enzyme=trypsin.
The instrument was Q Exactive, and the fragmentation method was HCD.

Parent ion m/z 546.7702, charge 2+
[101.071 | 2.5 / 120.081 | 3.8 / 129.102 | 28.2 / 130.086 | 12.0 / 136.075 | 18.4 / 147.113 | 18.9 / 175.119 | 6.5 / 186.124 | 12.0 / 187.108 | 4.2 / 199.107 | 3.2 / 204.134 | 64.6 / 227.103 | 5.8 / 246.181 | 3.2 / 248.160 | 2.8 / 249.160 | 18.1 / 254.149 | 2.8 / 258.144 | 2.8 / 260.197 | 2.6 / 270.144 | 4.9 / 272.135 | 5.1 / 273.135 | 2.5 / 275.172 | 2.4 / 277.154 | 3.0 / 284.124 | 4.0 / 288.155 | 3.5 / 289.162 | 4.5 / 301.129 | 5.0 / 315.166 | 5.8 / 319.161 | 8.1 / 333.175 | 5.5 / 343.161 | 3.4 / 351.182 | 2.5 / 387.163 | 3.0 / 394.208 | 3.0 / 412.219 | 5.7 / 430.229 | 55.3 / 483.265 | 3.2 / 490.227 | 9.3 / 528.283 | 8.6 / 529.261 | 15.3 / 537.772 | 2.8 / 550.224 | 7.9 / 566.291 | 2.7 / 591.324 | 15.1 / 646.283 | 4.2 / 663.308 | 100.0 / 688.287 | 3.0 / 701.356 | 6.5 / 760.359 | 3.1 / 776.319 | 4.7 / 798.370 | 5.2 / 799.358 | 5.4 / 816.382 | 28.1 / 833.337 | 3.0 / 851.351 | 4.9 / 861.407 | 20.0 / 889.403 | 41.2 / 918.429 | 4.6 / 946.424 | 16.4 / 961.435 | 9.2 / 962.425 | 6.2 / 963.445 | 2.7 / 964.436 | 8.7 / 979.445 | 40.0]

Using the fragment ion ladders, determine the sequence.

The precursor appears at m/z 546.7702 with charge 2+; its neutral mass is 1091.526 Da.

y ladder, starting at 19.018 for water plus a proton, read from the C-terminus:
y1 147.113: +128.095 = K
y2 204.134: +57.021 = G
y3 333.175: +129.041 = E
y4 430.229: +97.054 = P
y6 701.356: +271.127 = a gap that may be D + R (this step gives no order)
y7 816.382: +115.026 = D
y8 979.445: +163.063 = Y
The whole peptide (MH+) lies 113.09 above the last y ion, matching L/I

We read the b series from the N-terminus, starting from a proton (1.007):
b2 277.154: +276.147 = a gap that may be L/I + Y (this step gives no order)
b(n) 663.308: +386.154 = a stretch of undetermined residues
b(n) 760.359: +97.051 = P
b(n) 889.403: +129.044 = E
b(n) 946.424: +57.021 = G
MH+ - H2O - last b ion: 128.10 = K

Combined: LYD[gap 271.127]PEGK. These steps give only the mass of each gap. Each L may be isoleucine.

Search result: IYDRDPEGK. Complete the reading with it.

Gap 271.127 -> RD (271.128)
The whole peptide comes to 1091.525 Da, against 1091.526 measured.

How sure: 99%
Peak assignments:
| m/z | ion |
|---|---|
| 129.102 | y1-18 |
| 130.086 | y1-17 |
| 136.075 | imm Y |
| 147.113 | y1 |
| 186.124 | y2-18 |
| 187.108 | y2-17 |
| 199.107 | int(PE-28) |
| 204.134 | y2 |
| 227.103 | int(PE) |
| 249.160 | a2 |
| 272.135 | int(DR) |
| 277.154 | b2 |
| 284.124 | int(PEG) |
| 315.166 | y3-18 |
| 333.175 | y3 |
| 351.182 | y6^2 |
| 387.163 | int(DRD) |
| 412.219 | y4-18 |
| 430.229 | y4 |
| 490.227 | y8^2 |
| 550.224 | int(YDRD) |
| 646.283 | b5-17 |
| 663.308 | b5 |
| 701.356 | y6 |
| 760.359 | b6 |
| 798.370 | y7-18 |
| 799.358 | y7-17 |
| 816.382 | y7 |
| 861.407 | a7 |
| 889.403 | b7 |
| 918.429 | a8 |
| 946.424 | b8 |
| 961.435 | y8-18 |
| 962.425 | y8-17 |
| 979.445 | y8 |